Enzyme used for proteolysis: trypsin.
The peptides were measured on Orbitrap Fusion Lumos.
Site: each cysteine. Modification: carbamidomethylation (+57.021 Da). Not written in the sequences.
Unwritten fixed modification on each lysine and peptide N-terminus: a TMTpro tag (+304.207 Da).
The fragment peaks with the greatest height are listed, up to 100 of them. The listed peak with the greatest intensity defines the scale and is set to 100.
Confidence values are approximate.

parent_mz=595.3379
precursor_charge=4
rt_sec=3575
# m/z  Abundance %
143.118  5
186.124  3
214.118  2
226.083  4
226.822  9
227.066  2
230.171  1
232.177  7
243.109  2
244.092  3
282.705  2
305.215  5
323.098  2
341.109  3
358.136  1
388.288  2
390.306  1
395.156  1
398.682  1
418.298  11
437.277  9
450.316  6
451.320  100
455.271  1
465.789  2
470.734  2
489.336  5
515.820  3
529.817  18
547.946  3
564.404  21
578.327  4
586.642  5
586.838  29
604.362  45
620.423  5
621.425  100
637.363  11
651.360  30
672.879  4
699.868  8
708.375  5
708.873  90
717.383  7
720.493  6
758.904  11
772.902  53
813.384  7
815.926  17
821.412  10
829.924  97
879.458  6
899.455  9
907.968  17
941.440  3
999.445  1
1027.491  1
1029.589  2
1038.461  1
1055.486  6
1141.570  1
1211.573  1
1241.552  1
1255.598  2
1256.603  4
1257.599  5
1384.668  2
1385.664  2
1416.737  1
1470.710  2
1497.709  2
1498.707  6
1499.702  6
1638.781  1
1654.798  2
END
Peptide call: LADLRGQNEDQNVGIK
Confidence in the match: 99%
Modified residues: only the fixed ones
Precursor mass error: +0.6 ppm
Intensity explained: 80%
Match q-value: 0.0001
Measured neutral mass: 2377.322 Da
Peak assignments: internal NV-28 at 186.124; internal NV at 214.118; internal NE-18 at 226.083; internal QN at 243.109; internal NE at 244.092; y2(2+) at 282.705; whole tag at 305.215; internal DQN at 358.136; a1 at 390.306; b1 at 418.298; b5(2+) at 437.277; y1 at 451.320; internal LRGQ at 455.271; b6(2+) at 465.789; b2 at 489.336; b7(2+) at 529.817; y2 at 564.404; b8-17(2+) at 578.327; b8(2+) at 586.838; b3 at 604.362; y3 at 621.425; b9(2+) at 651.360; b10-18(2+) at 699.868; b10(2+) at 708.873; y4 at 720.493; b11(2+) at 772.902; b12-17(2+) at 821.412; b12(2+) at 829.924; b13(2+) at 879.458; b14-17(2+) at 899.455; b14(2+) at 907.968; b10 at 1416.737